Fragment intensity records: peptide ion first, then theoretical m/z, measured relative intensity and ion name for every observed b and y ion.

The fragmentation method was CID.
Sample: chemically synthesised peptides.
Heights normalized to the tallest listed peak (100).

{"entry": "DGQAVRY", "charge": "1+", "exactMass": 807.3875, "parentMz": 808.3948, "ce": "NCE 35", "msms": [[301.114, 1, "b_3"], [372.151, 3, "b_4"], [471.220, 2, "b_5"], [627.321, 8, "b_6"], [693.368, 100, "y_6"]]}

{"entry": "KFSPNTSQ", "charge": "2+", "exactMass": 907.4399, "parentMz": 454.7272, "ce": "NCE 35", "msms": [[147.076, 27, "y_1"], [234.108, 28, "y_2"], [276.171, 37, "b_2"], [335.156, 12, "y_3"], [338.177, 2, "b_6++"], [363.203, 82, "b_3"], [449.199, 13, "y_4"], [460.255, 1, "b_4"], [546.252, 91, "y_5"], [574.298, 12, "b_5"], [633.284, 26, "y_6"], [675.346, 45, "b_6"], [762.378, 100, "b_7"]]}

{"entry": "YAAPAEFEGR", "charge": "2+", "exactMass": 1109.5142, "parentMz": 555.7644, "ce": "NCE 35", "msms": [[232.140, 2, "y_2"], [235.108, 34, "b_2"], [306.145, 25, "b_3"], [361.183, 2, "y_3"], [403.198, 57, "b_4"], [438.714, 69, "y_8++"], [474.235, 2, "b_5"], [508.251, 7, "y_4"], [603.277, 4, "b_6"], [637.294, 5, "y_5"], [708.331, 6, "y_6"], [750.346, 1, "b_7"], [805.384, 100, "y_7"], [876.421, 31, "y_8"], [879.388, 2, "b_8"], [947.458, 2, "y_9"]]}

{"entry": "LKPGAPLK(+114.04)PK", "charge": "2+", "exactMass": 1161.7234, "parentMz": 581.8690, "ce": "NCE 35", "msms": [[242.186, 17, "b_2"], [244.166, 2, "y_2"], [461.279, 100, "y_8++"], [467.298, 2, "b_5"], [525.327, 4, "y_9++"], [696.440, 11, "y_5"], [767.477, 2, "y_6"], [824.499, 2, "y_7"], [919.572, 4, "b_8"], [921.552, 95, "y_8"]]}